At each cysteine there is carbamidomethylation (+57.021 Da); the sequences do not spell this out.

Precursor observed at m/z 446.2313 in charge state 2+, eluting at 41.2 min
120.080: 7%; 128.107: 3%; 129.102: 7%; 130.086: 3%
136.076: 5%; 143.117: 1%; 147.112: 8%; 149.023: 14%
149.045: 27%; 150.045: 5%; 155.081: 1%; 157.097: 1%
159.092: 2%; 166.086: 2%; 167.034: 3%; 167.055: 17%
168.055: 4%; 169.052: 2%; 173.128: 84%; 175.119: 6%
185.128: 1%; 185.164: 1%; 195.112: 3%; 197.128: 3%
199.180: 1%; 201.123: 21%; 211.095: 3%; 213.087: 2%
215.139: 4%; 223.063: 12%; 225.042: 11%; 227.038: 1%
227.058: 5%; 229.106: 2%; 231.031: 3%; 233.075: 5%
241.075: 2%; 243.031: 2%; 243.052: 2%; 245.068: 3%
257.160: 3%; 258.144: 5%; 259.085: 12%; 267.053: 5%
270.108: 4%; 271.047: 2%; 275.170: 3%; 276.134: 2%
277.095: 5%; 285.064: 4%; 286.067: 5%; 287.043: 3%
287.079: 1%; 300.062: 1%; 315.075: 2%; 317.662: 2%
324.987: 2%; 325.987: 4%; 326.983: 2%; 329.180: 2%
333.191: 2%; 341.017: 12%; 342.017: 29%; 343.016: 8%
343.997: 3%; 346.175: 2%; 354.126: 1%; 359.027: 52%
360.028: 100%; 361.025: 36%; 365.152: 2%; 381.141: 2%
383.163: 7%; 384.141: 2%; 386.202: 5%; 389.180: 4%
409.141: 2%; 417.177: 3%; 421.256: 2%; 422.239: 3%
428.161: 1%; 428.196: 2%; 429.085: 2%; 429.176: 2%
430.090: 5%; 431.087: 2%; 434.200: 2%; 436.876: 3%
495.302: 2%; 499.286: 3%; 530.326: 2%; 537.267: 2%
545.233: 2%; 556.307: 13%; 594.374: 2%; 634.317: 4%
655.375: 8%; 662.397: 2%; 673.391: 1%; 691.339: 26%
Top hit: SIGPDFQK (prob. 80%)
Explained peaks:
mz,ion
147.112,y1
275.170,y2
422.239,y3
537.267,y4
634.317,y5
317.662,y5^2
691.339,y6
346.175,y6^2
201.123,b2
258.144,b3
129.102,y1-18
130.086,y1-17
257.160,y2-18
173.128,a2
270.108,int(GPD)
417.177,int(GPDF)
120.080,Imm-F

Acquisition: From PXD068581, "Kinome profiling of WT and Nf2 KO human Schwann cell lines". The sample is from Homo sapiens. Protein digestion was performed with trypsin. Fragmentation by HCD; spectra measured on Q Exactive HF.